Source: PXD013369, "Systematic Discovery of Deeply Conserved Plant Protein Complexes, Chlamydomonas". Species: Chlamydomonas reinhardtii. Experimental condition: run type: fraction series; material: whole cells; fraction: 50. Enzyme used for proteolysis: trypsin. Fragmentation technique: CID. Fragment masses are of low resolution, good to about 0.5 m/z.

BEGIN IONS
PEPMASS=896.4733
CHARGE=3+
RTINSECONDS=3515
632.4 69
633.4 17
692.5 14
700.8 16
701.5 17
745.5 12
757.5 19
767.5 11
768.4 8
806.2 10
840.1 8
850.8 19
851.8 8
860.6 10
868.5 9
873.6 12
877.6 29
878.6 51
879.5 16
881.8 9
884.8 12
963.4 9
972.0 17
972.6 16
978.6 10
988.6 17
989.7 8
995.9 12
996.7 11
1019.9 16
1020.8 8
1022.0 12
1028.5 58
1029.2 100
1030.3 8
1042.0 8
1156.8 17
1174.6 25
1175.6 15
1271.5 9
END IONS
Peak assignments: 632.4 -> y6, 745.5 -> y7 +L, 873.6 -> y8 +Q, 988.6 -> y9 +D, 1174.6 -> y10 +W, 757.5 -> b15++, 850.8 -> b16++ +W, 972.0 -> b18++ +DQ, 1028.5 -> b19++ +L, 1271.5 -> b24++, 633.4 -> y6 M+1, 989.7 -> y9 M+1, 1175.6 -> y10 M+1
Likeliest peptide: ILDIHEPAANAIAALWDQLPGTTEK (fairly confident)
Modifications: none; Chemical formula: C121H191N31O38; Calculated mass: 2686.3966 Da; Intensity explained: 39%; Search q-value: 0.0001; Organism: Chlamydomonas reinhardtii; Observed mass: 2686.398 Da; Residues whose order the peaks leave open: I1-L15, P20-E24